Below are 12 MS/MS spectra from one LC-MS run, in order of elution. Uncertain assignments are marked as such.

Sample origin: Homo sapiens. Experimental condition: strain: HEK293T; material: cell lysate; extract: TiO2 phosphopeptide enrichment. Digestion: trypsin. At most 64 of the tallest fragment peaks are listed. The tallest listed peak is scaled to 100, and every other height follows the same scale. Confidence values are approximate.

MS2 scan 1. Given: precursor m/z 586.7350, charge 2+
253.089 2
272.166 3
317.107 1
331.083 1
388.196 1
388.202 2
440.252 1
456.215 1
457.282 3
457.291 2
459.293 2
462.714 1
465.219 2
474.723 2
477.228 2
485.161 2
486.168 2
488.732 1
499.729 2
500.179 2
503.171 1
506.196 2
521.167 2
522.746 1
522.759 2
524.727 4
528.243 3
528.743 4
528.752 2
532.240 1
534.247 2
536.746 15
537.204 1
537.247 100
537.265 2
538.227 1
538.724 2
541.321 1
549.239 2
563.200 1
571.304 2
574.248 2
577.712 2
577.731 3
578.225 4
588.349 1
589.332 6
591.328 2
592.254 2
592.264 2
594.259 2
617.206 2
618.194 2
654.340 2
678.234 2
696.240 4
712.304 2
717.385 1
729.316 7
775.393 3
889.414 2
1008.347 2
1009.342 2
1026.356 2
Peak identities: 456.215 -> y8-H2O++ | 465.219 -> y8++ | 477.228 -> y4 | 563.200 -> b4-H2O | 574.248 -> y5-H2O | 577.731 -> p-H2O++ | 578.225 -> p-NH3++ | 592.254 -> y5 | 678.234 -> b5-H2O | 696.240 -> b5 | 729.316 -> y6 | 1008.347 -> b8-H2O | 1009.342 -> b8-H2O iso1 | 1026.356 -> b8
Interpretation: Y[Phospho]SLHDNSEK
Assignment confidence: possible
Runners-up: YS[Phospho]LHDNSEK [unlikely]
The doubt is over which residue is modified.
From protein: Condensin-2 complex subunit G2 (NCAPG2, Q86XI2)
Species: Homo sapiens

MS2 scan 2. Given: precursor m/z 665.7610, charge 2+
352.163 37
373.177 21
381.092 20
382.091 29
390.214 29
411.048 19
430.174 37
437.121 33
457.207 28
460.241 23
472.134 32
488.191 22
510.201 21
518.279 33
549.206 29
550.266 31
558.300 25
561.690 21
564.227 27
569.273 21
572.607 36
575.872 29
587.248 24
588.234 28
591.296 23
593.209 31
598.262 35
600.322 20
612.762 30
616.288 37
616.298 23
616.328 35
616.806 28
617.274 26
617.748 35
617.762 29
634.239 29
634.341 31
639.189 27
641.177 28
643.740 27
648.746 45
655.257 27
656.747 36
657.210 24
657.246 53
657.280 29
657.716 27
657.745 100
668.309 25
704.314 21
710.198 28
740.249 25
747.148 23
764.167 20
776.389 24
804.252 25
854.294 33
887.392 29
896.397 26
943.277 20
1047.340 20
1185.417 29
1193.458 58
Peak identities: 373.177 -> y3-NH3 | 641.177 -> b4 | 657.246 -> p-NH3++ | 740.249 -> b5 | 854.294 -> b6 | 1193.458 -> y9
Interpretation: HY[Phospho]MEVNSNEK
Assignment confidence: confident
Precursor mass error: +1.0 ppm
Backbone bonds with an ion: 4 of 9
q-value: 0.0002
From protein: Shugoshin 2 (SGO2, Q562F6)
Species: Homo sapiens
Residues whose order the peaks leave open: Y2-E4, S7-K10

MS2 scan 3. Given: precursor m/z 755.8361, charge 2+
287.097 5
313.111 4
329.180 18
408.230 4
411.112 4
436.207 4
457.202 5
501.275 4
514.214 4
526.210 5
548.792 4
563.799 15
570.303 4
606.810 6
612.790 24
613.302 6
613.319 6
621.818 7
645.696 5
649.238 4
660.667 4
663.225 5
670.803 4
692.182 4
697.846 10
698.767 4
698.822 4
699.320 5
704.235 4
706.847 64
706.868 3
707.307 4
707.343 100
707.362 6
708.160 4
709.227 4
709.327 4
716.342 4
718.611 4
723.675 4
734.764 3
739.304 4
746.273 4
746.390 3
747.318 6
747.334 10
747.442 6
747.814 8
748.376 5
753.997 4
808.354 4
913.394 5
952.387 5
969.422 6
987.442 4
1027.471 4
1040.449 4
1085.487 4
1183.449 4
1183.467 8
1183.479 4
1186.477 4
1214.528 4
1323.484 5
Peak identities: 287.097 -> b3 | 457.202 -> y8++ | 563.799 -> y11-H3PO4++ | 612.790 -> y11++ | 706.847 -> p-H3PO4++ | 707.343 -> p-H3PO4++ iso1 | 746.390 -> y7 | 747.318 -> p-NH3++ | 747.814 -> p-NH3++ iso1 | 913.394 -> y8
Interpretation: GNDPLTS[Phospho]SPGRSSR
Assignment confidence: unlikely
Runners-up: GNDPLTSSPGRS[Phospho]SR [unlikely]; GNDPLTSSPGRSS[Phospho]R [unlikely]; GNDPLTSS[Phospho]PGRSSR [unlikely]
The doubt is over which residue is modified.

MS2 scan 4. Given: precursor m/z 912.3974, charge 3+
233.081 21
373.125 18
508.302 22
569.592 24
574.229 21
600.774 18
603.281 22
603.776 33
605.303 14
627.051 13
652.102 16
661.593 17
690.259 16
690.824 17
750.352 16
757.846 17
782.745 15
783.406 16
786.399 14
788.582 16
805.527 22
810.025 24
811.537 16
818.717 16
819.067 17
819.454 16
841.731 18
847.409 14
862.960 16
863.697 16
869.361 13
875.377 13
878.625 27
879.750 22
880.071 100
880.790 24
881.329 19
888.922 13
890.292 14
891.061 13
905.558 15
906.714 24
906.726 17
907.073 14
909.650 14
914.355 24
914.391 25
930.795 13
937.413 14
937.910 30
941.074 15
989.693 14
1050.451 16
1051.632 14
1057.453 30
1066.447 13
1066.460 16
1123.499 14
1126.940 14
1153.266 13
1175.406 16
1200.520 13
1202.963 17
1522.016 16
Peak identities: 603.281 -> y9++ | 818.717 -> y20+++ | 879.750 -> p-H3PO4+++ | 906.726 -> p-NH3+++ | 937.413 -> y15++ | 937.910 -> y15++ iso1 | 1057.453 -> y17-NH3++
Interpretation: GGS[Phospho]PIIQEPEEPSEHREESS[Phospho]PRK
Assignment confidence: possible
Runners-up: GGS[Phospho]PIIQEPEEPSEHREES[Phospho]SPRK [unlikely]; GGS[Phospho]PIIQEPEEPS[Phospho]EHREESSPRK [unlikely]
The doubt is over which residue is modified.

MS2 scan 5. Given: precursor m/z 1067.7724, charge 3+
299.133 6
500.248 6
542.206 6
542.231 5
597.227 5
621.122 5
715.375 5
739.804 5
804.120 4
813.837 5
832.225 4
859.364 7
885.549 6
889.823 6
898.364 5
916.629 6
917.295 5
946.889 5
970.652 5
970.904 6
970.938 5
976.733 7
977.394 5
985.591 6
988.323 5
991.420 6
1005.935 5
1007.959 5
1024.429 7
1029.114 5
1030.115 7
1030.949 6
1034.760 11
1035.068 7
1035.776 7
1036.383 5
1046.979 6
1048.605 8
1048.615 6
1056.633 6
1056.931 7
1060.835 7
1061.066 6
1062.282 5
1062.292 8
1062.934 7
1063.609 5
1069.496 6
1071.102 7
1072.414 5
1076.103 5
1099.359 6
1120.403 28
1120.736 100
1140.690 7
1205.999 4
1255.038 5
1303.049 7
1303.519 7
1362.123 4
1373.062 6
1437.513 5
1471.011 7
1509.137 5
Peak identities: 542.206 -> y4 | 597.227 -> b6 | 813.837 -> y13++ | 977.394 -> y25+++ | 1205.999 -> y20++ | 1303.049 -> y22++
Interpretation: SLAASS[Phospho]PPPC[Carbamidomethyl]SQPSQC[Carbamidomethyl]PEEKPQESS[Phospho]PMK
Assignment confidence: unlikely
Runners-up: S[Phospho]LAASSPPPC[Carbamidomethyl]SQPSQC[Carbamidomethyl]PEEKPQESS[Phospho]PMK [unlikely]; SLAAS[Phospho]SPPPC[Carbamidomethyl]SQPSQC[Carbamidomethyl]PEEKPQESS[Phospho]PMK [unlikely]
The doubt is over which residue is modified.

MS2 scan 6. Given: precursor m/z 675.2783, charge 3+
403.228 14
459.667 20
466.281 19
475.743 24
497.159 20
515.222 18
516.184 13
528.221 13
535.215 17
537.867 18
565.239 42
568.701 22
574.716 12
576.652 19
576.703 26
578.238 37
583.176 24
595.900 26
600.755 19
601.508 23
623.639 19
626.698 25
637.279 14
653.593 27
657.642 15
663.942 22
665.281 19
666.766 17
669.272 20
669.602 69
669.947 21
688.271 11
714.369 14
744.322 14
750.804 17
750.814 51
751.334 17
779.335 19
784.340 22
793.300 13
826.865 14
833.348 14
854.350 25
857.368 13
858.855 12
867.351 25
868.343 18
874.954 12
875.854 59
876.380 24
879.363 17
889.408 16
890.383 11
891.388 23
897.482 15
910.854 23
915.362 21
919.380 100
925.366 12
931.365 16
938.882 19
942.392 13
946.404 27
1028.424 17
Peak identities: 403.228 -> y3 | 565.239 -> y9++ | 600.755 -> y10++ | 665.281 -> y11++ | 669.272 -> p-H2O+++ | 669.602 -> p-NH3+++ | 750.814 -> y13++ | 854.350 -> y6 | 867.351 -> y15-NH3++ | 875.854 -> y15++ | 910.854 -> y16-NH3++ | 919.380 -> y16++ | 925.366 -> b16++ | 1028.424 -> y8
Interpretation: WSSYGNEATSSAHY[Phospho]VER
Assignment confidence: confident
Precursor mass error: +1.1 ppm
Backbone bonds with an ion: 10 of 16
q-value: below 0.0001
From protein: Roquin-2 (RC3H2, Q9HBD1)
Species: Homo sapiens
Residues whose order the peaks leave open: S3-Y4, G5-N6, A12-Y14, V15-E16

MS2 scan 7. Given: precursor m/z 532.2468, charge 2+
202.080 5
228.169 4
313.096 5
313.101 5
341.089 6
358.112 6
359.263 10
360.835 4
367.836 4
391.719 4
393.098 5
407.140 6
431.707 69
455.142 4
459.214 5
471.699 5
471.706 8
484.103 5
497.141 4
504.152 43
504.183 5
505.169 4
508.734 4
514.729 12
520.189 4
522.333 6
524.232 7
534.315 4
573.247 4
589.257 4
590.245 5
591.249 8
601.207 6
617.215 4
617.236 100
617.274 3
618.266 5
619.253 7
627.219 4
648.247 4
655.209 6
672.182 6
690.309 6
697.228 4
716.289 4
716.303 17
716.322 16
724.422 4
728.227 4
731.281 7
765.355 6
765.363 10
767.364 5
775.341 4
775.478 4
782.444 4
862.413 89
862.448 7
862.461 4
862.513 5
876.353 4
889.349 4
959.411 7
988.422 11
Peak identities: 202.080 -> b2 | 228.169 -> y2-H2O | 359.263 -> y3 | 431.707 -> y6++ | 504.152 -> int(PY[Phospho]Y) | 522.333 -> y4 | 617.236 -> int(PY[Phospho]YI) | 619.253 -> int(Y[Phospho]YIV) | 716.303 -> int(PY[Phospho]YIV) | 765.355 -> y5 | 862.413 -> y6 | 959.411 -> y7-NH3
Interpretation: SNPY[Phospho]YIVK
Assignment confidence: probable
Runners-up: SNPYY[Phospho]IVK [unlikely]
The doubt is over which residue is modified.
Precursor mass error: +0.3 ppm
Backbone bonds with an ion: 4 of 7
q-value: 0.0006
From protein: Structural maintenance of chromosomes protein 3 (SMC3, Q9UQE7)
Species: Homo sapiens
Residues whose order the peaks leave open: S1-N2, I6-K8

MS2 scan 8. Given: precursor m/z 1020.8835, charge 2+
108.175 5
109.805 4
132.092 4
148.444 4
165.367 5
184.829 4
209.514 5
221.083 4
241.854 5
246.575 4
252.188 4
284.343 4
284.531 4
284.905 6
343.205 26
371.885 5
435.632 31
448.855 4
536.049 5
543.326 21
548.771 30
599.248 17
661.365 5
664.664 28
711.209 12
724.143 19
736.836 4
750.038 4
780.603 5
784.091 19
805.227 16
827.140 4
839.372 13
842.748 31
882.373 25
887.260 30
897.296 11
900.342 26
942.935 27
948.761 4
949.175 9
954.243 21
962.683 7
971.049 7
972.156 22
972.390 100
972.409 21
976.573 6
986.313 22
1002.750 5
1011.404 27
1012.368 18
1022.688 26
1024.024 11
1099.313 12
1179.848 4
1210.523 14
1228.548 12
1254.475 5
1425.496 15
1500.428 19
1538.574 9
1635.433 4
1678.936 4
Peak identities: 343.205 -> y3 | 543.326 -> y5 | 599.248 -> b5-H2O | 839.372 -> y7 | 986.313 -> b8 | 1012.368 -> p-NH3++
Interpretation: MNEEIS[Phospho]SDSES[Phospho]ESLAPR
Assignment confidence: unlikely
Runners-up: MNEEISS[Phospho]DSES[Phospho]ESLAPR [unlikely]; MNEEIS[Phospho]SDS[Phospho]ESESLAPR [unlikely]; MNEEIS[Phospho]S[Phospho]DSESESLAPR [unlikely]
The doubt is over which residue is modified.

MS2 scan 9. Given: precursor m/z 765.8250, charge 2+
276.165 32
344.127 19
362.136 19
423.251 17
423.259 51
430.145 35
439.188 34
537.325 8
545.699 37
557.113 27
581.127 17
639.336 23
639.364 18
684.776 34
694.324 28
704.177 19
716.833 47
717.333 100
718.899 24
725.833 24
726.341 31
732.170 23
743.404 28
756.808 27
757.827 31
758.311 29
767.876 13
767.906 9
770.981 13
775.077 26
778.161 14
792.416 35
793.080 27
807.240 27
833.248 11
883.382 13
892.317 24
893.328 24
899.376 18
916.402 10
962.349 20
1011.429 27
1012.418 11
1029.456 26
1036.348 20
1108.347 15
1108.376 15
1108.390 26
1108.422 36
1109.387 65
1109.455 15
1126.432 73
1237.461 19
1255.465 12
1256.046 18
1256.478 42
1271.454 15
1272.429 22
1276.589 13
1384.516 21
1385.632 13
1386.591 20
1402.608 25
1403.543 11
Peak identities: 423.259 -> y3 | 545.699 -> b8-H2O++ | 639.336 -> y5 | 716.833 -> p-H3PO4++ | 756.808 -> p-H2O++ | 892.317 -> b6 | 1108.390 -> b8 | 1108.422 -> y8-H2O | 1126.432 -> y8 | 1237.461 -> y9-H2O | 1255.465 -> y9 | 1271.454 -> b9 | 1384.516 -> b10
Interpretation: KFEDEY[Phospho]SEYLK
Assignment confidence: confident
Precursor mass error: +1.8 ppm
Backbone bonds with an ion: 6 of 10
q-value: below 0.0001
From protein: Peptidyl-prolyl cis-trans isomerase-like 3 (PPIL3, Q9H2H8)
Species: Homo sapiens
Residues whose order the peaks leave open: K1-F2, D4-Y6, S7-E8

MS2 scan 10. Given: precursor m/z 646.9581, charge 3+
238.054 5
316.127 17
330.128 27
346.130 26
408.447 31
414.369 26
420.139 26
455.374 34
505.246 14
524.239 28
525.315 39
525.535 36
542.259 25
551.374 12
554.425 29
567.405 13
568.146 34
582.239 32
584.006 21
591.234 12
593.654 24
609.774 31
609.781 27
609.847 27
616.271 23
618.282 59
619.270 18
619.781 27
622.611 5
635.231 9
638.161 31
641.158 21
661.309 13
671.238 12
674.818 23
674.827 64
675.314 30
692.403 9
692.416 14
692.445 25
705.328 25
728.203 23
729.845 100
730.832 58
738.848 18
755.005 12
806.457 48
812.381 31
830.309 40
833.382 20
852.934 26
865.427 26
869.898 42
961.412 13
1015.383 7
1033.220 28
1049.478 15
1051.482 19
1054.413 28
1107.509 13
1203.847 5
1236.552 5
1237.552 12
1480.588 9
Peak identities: 591.234 -> b5 | 609.774 -> y10-NH3++ | 618.282 -> y10++ | 674.818 -> y11++ | 692.403 -> y6 | 729.845 -> y12-H2O++ | 738.848 -> y12++ | 806.457 -> y7 | 812.381 -> y13++ | 833.382 -> b7 | 869.898 -> y14++ | 1049.478 -> y8
Interpretation: AEDFQIEGY[Phospho]NPHPTIK
Assignment confidence: confident
Precursor mass error: -1.8 ppm
Backbone bonds with an ion: 9 of 15
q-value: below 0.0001
From protein: Thymidylate synthase (TYMS, P04818)
Species: Homo sapiens
Residues whose order the peaks leave open: A1-E2, P11-K16

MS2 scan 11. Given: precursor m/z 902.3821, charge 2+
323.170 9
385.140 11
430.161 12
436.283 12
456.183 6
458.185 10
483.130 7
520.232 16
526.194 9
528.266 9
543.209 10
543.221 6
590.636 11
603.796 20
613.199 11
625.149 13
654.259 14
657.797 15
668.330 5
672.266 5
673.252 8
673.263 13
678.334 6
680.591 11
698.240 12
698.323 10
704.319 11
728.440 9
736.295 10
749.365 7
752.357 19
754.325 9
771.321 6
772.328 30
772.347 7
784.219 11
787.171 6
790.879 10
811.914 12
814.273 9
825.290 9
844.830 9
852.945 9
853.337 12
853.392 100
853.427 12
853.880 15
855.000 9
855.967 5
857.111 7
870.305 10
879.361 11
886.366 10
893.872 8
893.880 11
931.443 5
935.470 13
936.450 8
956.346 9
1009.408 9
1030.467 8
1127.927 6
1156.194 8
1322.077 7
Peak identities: 385.140 -> b5-H2O | 456.183 -> b6-H2O | 543.221 -> b7-H3PO4 | 672.266 -> b8-H3PO4 | 678.334 -> y5 | 749.365 -> y6 | 771.321 -> b9-H3PO4 | 853.392 -> p-H3PO4++ | 893.872 -> p-NH3++ | 935.470 -> y8 | 956.346 -> b10
Interpretation: GSSGNAS[Phospho]EVSVAC[Carbamidomethyl]LTER
Assignment confidence: possible
Runners-up: GSS[Phospho]GNASEVSVAC[Carbamidomethyl]LTER [unlikely]; GS[Phospho]SGNASEVSVAC[Carbamidomethyl]LTER [unlikely]
The doubt is over which residue is modified.
From protein: Cytospin-A (SPECC1L, Q69YQ0)
Species: Homo sapiens

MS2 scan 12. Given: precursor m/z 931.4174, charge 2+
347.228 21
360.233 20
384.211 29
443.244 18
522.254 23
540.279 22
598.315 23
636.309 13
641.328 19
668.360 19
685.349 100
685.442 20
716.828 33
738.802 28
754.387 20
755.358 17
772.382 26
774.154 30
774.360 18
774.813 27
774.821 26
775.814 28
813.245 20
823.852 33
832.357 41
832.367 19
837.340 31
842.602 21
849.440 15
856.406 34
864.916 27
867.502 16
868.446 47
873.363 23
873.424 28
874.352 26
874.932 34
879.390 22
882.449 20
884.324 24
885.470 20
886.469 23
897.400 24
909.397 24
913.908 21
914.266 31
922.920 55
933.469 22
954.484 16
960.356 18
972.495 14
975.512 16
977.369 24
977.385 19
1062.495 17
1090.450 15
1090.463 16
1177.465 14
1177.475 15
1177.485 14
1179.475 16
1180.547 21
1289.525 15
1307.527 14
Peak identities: 347.228 -> y3 | 443.244 -> b4 | 636.309 -> y5 | 685.349 -> b6 | 754.387 -> b7-H2O | 755.358 -> b7-NH3 | 772.382 -> b7 | 774.813 -> y13++ | 868.446 -> b8-NH3 | 879.390 -> y8-H3PO4 | 885.470 -> b8 | 922.920 -> p-NH3++ | 954.484 -> b9-H2O | 960.356 -> y8-NH3 | 972.495 -> b9 | 977.369 -> y8 | 1090.450 -> y9 | 1177.485 -> y10
Interpretation: SLLENQSLSSS[Phospho]C[Carbamidomethyl]ESLK
Assignment confidence: likely
Runners-up: SLLENQSLSS[Phospho]SC[Carbamidomethyl]ESLK [unlikely]
The doubt is over which residue is modified.
From protein: Golgin subfamily B member 1 (GOLGB1, Q14789)
Species: Homo sapiens